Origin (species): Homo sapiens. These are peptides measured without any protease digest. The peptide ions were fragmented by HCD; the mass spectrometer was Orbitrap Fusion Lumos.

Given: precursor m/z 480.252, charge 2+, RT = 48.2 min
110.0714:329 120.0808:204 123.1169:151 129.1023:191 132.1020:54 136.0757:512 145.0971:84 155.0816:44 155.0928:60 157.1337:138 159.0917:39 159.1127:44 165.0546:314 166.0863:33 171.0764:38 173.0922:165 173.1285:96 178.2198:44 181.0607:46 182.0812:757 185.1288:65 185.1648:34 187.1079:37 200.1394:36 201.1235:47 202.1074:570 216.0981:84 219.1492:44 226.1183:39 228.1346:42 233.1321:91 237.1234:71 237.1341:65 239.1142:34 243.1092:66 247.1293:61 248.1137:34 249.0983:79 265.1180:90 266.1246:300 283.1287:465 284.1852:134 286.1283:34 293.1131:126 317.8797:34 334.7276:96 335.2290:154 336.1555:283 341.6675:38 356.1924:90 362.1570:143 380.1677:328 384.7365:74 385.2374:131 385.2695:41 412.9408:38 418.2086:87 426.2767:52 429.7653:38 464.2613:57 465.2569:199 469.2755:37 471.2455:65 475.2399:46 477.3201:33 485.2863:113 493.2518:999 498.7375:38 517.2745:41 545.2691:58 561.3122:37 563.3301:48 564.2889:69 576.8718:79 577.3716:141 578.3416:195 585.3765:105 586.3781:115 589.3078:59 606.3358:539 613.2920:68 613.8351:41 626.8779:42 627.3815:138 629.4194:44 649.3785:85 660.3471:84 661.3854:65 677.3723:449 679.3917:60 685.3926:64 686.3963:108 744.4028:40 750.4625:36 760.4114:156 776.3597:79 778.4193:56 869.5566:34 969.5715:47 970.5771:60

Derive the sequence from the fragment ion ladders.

The 2+ precursor ion, m/z 480.252, has neutral mass 958.489 Da.

Start at 1.007 (a proton) and follow the b series from the N-terminus:
b2 266.1246: +265.1173 = a gap that may be H + Q (this step gives no order)
b3 380.1677: +114.0431 = N
b4 493.2518: +113.0841 = L/I
b5 606.3358: +113.0840 = L/I
b6 677.3723: +71.0365 = A
b7 778.4193: +101.0470 = T
Interval from the last b ion to the full peptide (MH+ less H2O): 163.07 = Y

Putting the steps together: [gap 265.1173]NLLATY. This is not a full sequence. L = Leu or Ile.

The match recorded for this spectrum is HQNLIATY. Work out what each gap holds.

- HQ: calculated 265.117, observed 265.1173
Whole peptide: calculated 958.487 Da, measured 958.489.

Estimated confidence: very high
Annotation:
b4 493.2518
y1 182.0812
b5 606.3358
immonium Y 136.0757
y2 283.1287
b6 677.3723
immonium H 110.0714
b3 380.1677
b2 266.1246
y3-H2O 336.1555
a4 465.2569
a5 578.3416
internal-AT 173.0922
b7-H2O 760.4114
b3-H2O 362.1570
internal-IA-CO 157.1337
y2-H2O 265.1180
internal-QNL 356.1924
a6 649.3785
internal-AT-CO 145.0971
b6-NH3 660.3471
b2-NH3 249.0983
internal-QN 243.1092
internal-IA 185.1288
parent-H2O++ 471.2455
b4++ 247.1293
b5-NH3 589.3078
b7 778.4193
b4-H2O 475.2399
internal-AT-H2O 155.0816
internal-NL 228.1346
internal-QNLI 469.2755
internal-NL-CO 200.1394
b2-H2O 248.1137